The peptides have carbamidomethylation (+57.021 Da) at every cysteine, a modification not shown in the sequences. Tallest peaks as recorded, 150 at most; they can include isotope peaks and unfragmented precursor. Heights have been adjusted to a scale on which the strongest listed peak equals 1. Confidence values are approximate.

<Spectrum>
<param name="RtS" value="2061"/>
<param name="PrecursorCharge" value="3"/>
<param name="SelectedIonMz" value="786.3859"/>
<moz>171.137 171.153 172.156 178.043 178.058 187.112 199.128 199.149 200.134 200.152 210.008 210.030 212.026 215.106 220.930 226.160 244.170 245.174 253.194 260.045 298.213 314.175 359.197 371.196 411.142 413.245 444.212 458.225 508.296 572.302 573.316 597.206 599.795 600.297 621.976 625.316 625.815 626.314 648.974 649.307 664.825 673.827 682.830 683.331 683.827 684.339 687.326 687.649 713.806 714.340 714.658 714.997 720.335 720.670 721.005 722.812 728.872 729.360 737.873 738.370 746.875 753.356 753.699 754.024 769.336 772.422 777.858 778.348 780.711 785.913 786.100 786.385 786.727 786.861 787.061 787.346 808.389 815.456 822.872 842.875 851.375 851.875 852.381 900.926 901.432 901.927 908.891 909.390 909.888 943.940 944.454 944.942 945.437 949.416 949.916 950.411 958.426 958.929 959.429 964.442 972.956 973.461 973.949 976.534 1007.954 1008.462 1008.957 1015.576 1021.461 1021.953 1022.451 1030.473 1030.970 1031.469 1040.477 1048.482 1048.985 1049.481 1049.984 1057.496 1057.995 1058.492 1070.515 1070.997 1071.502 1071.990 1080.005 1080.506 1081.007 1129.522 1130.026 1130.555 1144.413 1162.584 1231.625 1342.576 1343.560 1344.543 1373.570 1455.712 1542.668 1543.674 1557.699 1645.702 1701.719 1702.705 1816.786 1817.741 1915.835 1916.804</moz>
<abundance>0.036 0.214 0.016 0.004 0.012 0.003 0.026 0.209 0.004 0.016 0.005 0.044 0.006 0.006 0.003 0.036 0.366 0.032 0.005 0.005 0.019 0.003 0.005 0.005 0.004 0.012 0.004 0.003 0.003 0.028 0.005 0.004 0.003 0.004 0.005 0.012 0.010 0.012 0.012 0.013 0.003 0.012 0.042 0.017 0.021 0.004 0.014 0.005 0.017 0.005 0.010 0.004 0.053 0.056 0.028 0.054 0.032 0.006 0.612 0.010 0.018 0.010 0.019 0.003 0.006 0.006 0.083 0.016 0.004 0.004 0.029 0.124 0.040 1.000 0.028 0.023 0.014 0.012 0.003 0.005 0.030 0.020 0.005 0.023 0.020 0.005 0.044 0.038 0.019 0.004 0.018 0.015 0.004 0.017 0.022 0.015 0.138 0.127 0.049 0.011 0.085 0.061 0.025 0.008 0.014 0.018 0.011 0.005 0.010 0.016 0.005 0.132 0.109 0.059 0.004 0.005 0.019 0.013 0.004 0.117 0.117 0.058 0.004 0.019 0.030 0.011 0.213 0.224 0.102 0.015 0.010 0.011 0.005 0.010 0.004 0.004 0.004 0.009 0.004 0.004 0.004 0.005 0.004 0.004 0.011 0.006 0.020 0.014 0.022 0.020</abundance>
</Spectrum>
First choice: VVVDGSGQCHSTDTVKNTLDPK
Conf.: 90%
Lower-ranked matches: n/a
PTMs: only the fixed ones
Chemical formula: C97H161N29O37S
Calculated monoisotopic mass: 2356.1329 Da
Precursor mass error: +1.3 ppm
Intensity explained: 38%
Bonds covered: 12 of 21
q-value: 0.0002
Protein: E3 ubiquitin-protein ligase SMURF2 (SMURF2, Q9HAU4)
Organism: Homo sapiens
Measured neutral mass: 2356.136 Da
Residues the ladder does not order: G7-Q8, C9-D13, T14-V15, K16-N17, T18-L19, P21-K22
Matched peaks: 244.170 y2, 359.197 y3, 573.316 y5, 815.456 y7, 1015.576 y9, 508.296 y9^2+, 808.389 y14^2+, 900.926 y16^2+, 944.454 y17^2+, 972.956 y18^2+, 1030.473 y19^2+, 1080.005 y20^2+, 720.335 y20^3+, 1129.522 y21^2+, 298.213 b3, 413.245 b4, 1342.576 b13, 1542.668 b15, 1057.496 b20^2+, 964.442 y18-NH3^2+, 1021.953 y19-NH3^2+, 1070.997 y20-H2O^2+, 1071.502 y20-NH3^2+, 1021.461 b10-H2O, 713.806 b14-NH3^2+, 1048.482 b20-H2O^2+, 1048.985 b20-NH3^2+, 780.711 p-NH3^3+, 786.385 p^3+, 371.196 int(VVDG), 444.212 int(NTLD), 245.174 y2 iso1, 720.670 y20^3+ iso1, 721.005 y20^3+ iso2, 901.432 y16^2+ iso1, 901.927 y16^2+ iso2, 973.461 y18^2+ iso1, 1022.451 y19-NH3^2+ iso1, 1030.970 y19^2+ iso1, 1031.469 y19^2+ iso2, 1049.481 b20-NH3^2+ iso1, 1049.984 b20-NH3^2+ iso2, 1057.995 b20^2+ iso1, 1058.492 b20^2+ iso2, 1080.506 y20^2+ iso1, 1081.007 y20^2+ iso2, 1130.026 y21^2+ iso1, 1543.674 b15 iso1

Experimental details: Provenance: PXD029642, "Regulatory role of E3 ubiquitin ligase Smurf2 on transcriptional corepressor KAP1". Taxonomy: Homo sapiens. The sample: strain: HEK293T; material: cells; genotype: FLAG-KAP1 overexpression. Proteolysis was carried out with trypsin. Data were collected with HCD fragmentation on Q Exactive.